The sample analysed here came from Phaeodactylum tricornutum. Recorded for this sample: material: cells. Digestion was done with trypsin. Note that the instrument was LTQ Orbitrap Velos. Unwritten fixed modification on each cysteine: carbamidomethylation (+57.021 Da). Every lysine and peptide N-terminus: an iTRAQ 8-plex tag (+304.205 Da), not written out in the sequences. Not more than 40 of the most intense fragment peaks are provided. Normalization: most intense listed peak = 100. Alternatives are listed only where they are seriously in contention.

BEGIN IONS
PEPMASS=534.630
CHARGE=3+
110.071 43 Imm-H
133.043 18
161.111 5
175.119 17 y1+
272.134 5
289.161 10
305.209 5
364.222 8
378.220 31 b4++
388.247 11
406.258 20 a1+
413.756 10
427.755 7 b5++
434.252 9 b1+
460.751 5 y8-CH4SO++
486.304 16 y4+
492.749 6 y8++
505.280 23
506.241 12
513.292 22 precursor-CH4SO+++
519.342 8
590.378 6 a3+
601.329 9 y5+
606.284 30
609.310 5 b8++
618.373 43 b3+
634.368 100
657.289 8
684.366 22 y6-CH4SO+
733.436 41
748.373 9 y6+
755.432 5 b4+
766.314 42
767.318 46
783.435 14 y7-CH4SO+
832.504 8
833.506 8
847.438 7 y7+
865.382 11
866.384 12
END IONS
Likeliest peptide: EALHVM[Oxidation]DTPIR [very likely, 90%]
PTMs: oxidation on M6; Molecular formula: C62[13C]7H116N19[15N]O21S; Monoisotopic mass: 1600.8550 Da; Intensity explained: 41%; Backbone bonds with an ion: 8 of 10; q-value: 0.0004; Protein: Carboxypeptidase (PHATRDRAFT_22901, B7G947); Location: 339-349; Taxon: Phaeodactylum tricornutum; Measured neutral mass: 1600.868 Da